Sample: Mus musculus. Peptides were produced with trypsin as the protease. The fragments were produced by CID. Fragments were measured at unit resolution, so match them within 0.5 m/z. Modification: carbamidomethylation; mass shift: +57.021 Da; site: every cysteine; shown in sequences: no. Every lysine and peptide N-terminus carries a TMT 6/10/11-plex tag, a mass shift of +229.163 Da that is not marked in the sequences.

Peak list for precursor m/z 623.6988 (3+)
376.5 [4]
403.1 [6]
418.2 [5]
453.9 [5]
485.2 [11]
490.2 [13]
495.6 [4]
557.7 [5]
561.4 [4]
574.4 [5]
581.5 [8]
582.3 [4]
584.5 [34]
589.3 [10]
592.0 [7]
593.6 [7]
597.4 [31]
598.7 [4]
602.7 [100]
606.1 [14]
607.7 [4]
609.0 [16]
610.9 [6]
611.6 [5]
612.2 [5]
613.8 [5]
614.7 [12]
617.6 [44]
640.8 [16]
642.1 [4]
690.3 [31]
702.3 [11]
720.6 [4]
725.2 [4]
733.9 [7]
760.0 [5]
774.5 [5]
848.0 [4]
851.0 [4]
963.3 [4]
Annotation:
403.1 y3
453.9 b8^2
485.2 a3
490.2 y4
584.5 b10^2
589.3 y5
617.6 prec-H2O^3
640.8 b11^2
690.3 b12^2
702.3 y6
733.9 b13^2
848.0 b15^2
Call: LLGPGPAANFLVSVER
P(correct): 90%
Modified residues: only the fixed ones
Elemental formula: C83[13C]4H142N21[15N]O23
Theoretical neutral mass: 1868.0723 Da
Error: +1.2 ppm
Share of listed intensity explained: 40%
Bond coverage: 6 of 15
Source protein: Alpha-N-acetylglucosaminidase (Naglu, O88325)
Residues: 37-52
Taxon: Mus musculus
Order not fixed by the main ion series: L1-A8, N9-F10, V14-E15